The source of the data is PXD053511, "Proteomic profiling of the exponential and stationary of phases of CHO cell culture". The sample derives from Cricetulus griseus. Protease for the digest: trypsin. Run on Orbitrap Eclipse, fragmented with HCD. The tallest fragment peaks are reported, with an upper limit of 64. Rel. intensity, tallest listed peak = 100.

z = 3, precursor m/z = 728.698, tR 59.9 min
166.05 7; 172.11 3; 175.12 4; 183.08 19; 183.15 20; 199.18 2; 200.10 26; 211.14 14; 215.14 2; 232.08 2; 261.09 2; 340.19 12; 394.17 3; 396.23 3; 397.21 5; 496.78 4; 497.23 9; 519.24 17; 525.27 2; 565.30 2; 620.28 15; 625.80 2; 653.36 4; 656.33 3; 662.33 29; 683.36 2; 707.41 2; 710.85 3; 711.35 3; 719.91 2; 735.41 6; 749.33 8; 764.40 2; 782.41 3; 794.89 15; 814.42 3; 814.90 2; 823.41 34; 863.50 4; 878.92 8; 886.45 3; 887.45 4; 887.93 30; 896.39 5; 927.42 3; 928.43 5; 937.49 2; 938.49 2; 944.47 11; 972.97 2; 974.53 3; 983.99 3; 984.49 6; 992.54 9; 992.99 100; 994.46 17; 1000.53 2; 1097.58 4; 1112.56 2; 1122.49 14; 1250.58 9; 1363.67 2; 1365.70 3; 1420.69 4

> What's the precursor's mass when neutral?
Multiplying (m/z − 1.00728) by 3 gives a neutral mass of 2183.072 Da.

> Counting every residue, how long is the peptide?
Length: 20 residues.

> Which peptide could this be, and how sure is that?
AQPLEGPAGLKEPFETPSC[Carbamidomethyl]R [99%]

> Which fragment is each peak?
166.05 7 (unknown); 172.11 3 (a2); 175.12 4 (y1); 183.08 19 (b2-NH3); 183.15 20 (int. PL-CO); 199.18 2 (unknown); 200.10 26 (b2); 211.14 14 (int. PL); 215.14 2 (unknown); 232.08 2 (unknown); 261.09 2 (unknown); 340.19 12 (int. PLE); 394.17 3 (unknown); 396.23 3 (unknown); 397.21 5 (int. PLEG); 496.78 4 (unknown); 497.23 9 (y8^2); 519.24 17 (y4); 525.27 2 (unknown); 565.30 2 (int. PLEGPA); 620.28 15 (y5); 625.80 2 (y10^2); 653.36 4 (unknown); 656.33 3 (unknown); 662.33 29 (y18^3); 683.36 2 (unknown); 707.41 2 (unknown); 710.85 3 (y12^2); 711.35 3 (y12^2+i); 719.91 2 (unknown); 735.41 6 (unknown); 749.33 8 (y6); 764.40 2 (b8); 782.41 3 (unknown); 794.89 15 (y14^2); 814.42 3 (unknown); 814.90 2 (unknown); 823.41 34 (y15^2); 863.50 4 (unknown); 878.92 8 (y16-H2O^2); 886.45 3 (unknown); 887.45 4 (unknown); 887.93 30 (y16^2); 896.39 5 (y7); 927.42 3 (unknown); 928.43 5 (unknown); 937.49 2 (unknown); 938.49 2 (unknown); 944.47 11 (y17^2); 972.97 2 (unknown); 974.53 3 (unknown); 983.99 3 (y18-H2O^2); 984.49 6 (y18-NH3^2); 992.54 9 (unknown); 992.99 100 (y18^2); 994.46 17 (unknown); 1000.53 2 (unknown); 1097.58 4 (unknown); 1112.56 2 (unknown); 1122.49 14 (y9); 1250.58 9 (y10); 1363.67 2 (y11); 1365.70 3 (unknown); 1420.69 4 (y12)